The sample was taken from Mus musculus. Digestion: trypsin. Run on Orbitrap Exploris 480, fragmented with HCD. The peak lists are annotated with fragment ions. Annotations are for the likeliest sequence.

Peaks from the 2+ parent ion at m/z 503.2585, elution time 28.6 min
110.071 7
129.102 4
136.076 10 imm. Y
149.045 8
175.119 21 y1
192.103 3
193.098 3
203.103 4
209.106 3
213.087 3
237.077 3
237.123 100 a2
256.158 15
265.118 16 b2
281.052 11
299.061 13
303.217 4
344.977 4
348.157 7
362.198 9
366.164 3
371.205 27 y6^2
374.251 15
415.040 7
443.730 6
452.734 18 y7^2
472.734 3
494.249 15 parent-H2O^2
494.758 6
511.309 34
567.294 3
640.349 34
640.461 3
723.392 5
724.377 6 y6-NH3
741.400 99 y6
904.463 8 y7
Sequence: TYNQVQPR
Match probability: 75%
Measured neutral mass: 1004.502 Da